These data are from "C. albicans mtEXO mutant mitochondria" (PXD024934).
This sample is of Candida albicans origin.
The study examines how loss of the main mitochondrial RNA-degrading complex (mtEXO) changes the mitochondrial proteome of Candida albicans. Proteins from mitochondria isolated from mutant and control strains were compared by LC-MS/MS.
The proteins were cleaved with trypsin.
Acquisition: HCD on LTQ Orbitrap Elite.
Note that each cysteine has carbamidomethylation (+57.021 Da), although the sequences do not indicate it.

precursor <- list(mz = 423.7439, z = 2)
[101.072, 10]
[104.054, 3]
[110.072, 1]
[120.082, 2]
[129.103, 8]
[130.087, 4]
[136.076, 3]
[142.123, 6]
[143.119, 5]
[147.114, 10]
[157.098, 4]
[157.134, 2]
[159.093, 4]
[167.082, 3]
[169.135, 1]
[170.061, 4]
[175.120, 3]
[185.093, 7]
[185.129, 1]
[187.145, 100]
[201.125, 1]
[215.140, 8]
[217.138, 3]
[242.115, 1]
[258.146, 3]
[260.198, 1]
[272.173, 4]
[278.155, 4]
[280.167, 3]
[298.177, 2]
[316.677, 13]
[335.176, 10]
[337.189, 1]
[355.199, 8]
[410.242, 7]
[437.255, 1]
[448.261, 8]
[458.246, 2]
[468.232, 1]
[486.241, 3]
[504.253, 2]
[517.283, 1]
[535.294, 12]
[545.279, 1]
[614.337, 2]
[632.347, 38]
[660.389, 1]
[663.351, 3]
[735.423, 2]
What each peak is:
147.11	y1 +K
278.16	y2 +M
335.18	y3 +G
448.26	y4 +L
535.29	y5 +S
632.35	y6 +P
316.68	y6^2+
215.14	b2 +TI
129.10	y1-18
130.09	y1-17
517.28	y5-18
614.34	y6-18
187.15	a2
157.10	internal PS-28
167.08	internal PS-18
185.09	internal PS
201.13	internal SL
258.15	internal SLG
280.17	internal IPS-18
298.18	internal IPS
355.20	internal PSLG
486.24	internal PSLGM
104.05	immonium M
Best hit: TIPSLGMK
Chance of being right: 0.99
Modified residues: none; Elemental formula: C37H67N9O11S; Calculated monoisotopic mass: 845.4681 Da; Error: +6.1 ppm; Bonds covered: 6 of 7; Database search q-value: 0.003; Protein match: Cytochrome c oxidase subunit 2 (COX2, Q9B8D8); Measured neutral mass: 845.473 Da; Specificity: one end was not made by the enzyme